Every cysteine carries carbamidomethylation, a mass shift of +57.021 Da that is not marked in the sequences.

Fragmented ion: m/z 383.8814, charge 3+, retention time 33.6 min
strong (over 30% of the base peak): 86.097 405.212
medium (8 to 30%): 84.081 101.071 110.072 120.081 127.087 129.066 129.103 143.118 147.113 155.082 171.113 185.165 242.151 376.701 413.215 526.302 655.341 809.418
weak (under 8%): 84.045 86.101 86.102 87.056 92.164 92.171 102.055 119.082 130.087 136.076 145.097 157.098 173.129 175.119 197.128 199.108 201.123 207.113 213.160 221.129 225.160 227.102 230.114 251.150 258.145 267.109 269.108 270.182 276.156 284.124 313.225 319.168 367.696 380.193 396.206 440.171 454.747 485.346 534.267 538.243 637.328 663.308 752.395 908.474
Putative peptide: AGLVGPELHEK
Reliability: 0.99
Close rivals: -
Modified residues: none
Precursor mass error: +3.0 ppm
Matched intensity: 86%
Backbone bonds with an ion: 9 of 10
From protein: Plectin (Plec, Q9QXS1)
Location: 3228-3238
Neutral mass: 1148.622 Da
Order not fixed by the main ion series: A1-G2
Matched peaks: y1 at 147.113 | y2 at 276.156 | y3 at 413.215 | y3++ at 207.113 | y4 at 526.302 | y5 at 655.341 | y6 at 752.395 | y6++ at 376.701 | y7 at 809.418 | y7++ at 405.212 | y8++ at 454.747 | b2 at 129.066 | b3 at 242.151 | y1-H2O at 129.103 | y1-NH3 at 130.087 | y2-H2O at 258.145 | y5-H2O at 637.328 | y5-H2O++ at 319.168 | y6-H2O++ at 367.696 | y7-H2O++ at 396.206 | a2 at 101.071 | int. GP-CO at 127.087 | int. GL-CO at 143.118 | int. GP at 155.082 | int. VG at 157.098 | int. GL at 171.113 | int. LV-CO at 185.165 | int. PE-CO at 199.108 | int. LV at 213.160 | int. PE at 227.102 | int. LH at 251.150 | int. HE at 267.109 | int. GLV at 270.182 | int. GPE at 284.124 | int. ELH at 380.193 | immonium E-H2O at 84.045 | immonium K-NH3 at 84.081 | immonium L/I at 86.097 | immonium E at 102.055 | immonium H at 110.072

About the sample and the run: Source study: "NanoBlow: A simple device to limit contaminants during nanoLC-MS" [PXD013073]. The sample comes from Mus musculus. Conditions of this sample: material: brain tryptic digest; dose: 100 ng peptide injected. For digestion, trypsin was used. The spectra come from Q Exactive, and fragmentation was by HCD.